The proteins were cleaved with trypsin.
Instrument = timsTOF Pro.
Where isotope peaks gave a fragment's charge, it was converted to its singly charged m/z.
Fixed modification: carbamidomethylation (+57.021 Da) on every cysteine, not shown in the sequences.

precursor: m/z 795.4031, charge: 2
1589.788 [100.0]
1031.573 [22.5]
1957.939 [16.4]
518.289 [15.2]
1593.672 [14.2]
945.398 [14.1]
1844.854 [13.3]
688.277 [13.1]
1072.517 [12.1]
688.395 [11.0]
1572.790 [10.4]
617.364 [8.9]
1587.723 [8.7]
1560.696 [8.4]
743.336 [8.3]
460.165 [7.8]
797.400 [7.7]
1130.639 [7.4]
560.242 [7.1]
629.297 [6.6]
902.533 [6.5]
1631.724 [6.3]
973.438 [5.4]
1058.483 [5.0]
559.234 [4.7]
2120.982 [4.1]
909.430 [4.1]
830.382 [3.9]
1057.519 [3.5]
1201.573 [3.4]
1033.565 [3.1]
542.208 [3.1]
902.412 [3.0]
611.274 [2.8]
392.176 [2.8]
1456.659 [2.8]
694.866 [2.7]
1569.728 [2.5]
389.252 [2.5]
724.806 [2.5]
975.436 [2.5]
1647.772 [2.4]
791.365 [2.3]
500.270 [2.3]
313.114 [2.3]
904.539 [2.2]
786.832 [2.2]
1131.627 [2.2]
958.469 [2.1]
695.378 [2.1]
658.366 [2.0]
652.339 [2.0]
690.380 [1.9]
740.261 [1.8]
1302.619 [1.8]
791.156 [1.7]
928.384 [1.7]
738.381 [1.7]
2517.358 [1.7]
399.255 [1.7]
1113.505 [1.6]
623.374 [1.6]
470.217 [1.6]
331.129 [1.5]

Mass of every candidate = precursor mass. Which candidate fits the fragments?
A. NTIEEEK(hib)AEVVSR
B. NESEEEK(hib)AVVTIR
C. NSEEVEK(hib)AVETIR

The peptide is NSEEVEK(hib)AVETIR (C). Matched b and y ions per candidate: 1 for A, 7 for B and 18 for C.

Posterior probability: 90%
Assigned peaks: 389.252: y3, 518.289: y4, 617.364: y5, 688.395: y6, 902.533: y7, 1031.573: y8, 1130.639: y9, 694.866: y11 2+, 738.381: y12 2+, 331.129: b3, 460.165: b4, 559.234: b5, 688.277: b6, 902.412: b7, 973.438: b8, 1072.517: b9, 1201.573: b10, 1302.619: b11, 313.114: b3-H2O, 542.208: b5-NH3